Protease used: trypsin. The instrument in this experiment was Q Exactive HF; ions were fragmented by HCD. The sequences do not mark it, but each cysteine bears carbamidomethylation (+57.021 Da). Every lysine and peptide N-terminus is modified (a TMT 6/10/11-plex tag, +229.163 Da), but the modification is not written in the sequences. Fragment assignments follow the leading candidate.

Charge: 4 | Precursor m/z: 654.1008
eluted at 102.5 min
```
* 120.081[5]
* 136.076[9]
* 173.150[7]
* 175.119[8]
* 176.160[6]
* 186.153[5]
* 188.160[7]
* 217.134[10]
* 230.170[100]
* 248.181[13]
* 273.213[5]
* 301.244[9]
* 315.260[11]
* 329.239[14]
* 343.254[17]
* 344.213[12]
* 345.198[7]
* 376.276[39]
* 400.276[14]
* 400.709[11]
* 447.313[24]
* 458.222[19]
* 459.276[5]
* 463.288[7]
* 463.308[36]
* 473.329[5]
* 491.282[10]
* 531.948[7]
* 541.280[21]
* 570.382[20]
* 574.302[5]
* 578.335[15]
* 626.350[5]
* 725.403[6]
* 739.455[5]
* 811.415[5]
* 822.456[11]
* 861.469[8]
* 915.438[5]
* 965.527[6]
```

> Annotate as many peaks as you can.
{"y1 +K": 376.276, "y2 +S": 463.308, "y3 +D": 578.335, "y4 +F": 725.403, "y5 +P": 822.456, "b1 +D": 345.198, "b5++": 400.709, "b6 +D": 915.438, "b6++": 458.222, "b10++": 811.415, "b10+++": 541.280, "b11+++ +V": 574.302, "imm(F)": 120.081, "imm(Y)": 136.076, "tag ion": 230.170}

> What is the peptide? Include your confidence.
DRPSDDGKYEVAPFDSK
Match probability: 99%
Lower-ranked matches: n/a

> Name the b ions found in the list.
b1, b5, b6, b10 and b11.

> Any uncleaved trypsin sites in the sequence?
Yes; the enzyme missed 1, after K8.

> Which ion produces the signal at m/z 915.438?
Ion b6 is the peak at m/z 915.438: the first 6 residues (DRPSDD), charge 1+.